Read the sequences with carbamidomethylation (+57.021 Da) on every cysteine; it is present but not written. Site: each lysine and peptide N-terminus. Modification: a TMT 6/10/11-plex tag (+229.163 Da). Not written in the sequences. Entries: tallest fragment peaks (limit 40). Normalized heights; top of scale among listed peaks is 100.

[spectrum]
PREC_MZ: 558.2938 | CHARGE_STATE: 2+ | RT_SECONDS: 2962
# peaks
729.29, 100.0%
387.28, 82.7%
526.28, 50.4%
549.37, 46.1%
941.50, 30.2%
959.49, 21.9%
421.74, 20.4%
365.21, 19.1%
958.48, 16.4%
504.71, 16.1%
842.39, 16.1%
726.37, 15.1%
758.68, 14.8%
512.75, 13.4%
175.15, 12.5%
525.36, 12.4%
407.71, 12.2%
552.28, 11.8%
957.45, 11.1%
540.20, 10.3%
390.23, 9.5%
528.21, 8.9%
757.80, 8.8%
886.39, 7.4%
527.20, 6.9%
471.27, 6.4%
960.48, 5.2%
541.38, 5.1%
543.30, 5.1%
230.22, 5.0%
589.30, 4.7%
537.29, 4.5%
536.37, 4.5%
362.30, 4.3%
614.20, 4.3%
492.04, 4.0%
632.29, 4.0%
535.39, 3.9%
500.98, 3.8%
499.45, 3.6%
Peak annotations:
175.15,y1
362.30,a1
365.21,b4++
387.28,y3
390.23,b1
421.74,b5++
471.27,b6++
549.37,parent-H2O++
589.30,y5
614.20,b3
726.37,y6
729.29,b4
842.39,b5
941.50,b6
Peptide: CHSDIVR
Est. probability: 0.99
PTMs: only the fixed ones
Molecular formula: C43[13C]4H79N14[15N]O14S
Precursor mass error: -2.3 ppm
Share of listed intensity explained: 58%
Bonds covered: 6 of 6
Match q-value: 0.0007
Protein: Cytochrome P450 4F1 (Cyp4f1, P33274)
Residues: 102-108
Taxon: Rattus norvegicus
Measured neutral mass: 1114.573 Da
Cleavage: one end was not made by the enzyme
Order not fixed by the main ion series: none

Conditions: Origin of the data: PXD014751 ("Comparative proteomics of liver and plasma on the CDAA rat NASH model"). Sample species: Rattus norvegicus. Conditions of this sample: strain: Han Wistar (RjHan:WI); time: 12 weeks on diet; diet: CDAA and CSAA animals mixed in one TMT plex. Protein digestion was performed with trypsin. Instrument = Orbitrap Fusion Lumos; fragmentation = CID. Fragments were measured at unit resolution, so match them within 0.5 m/z.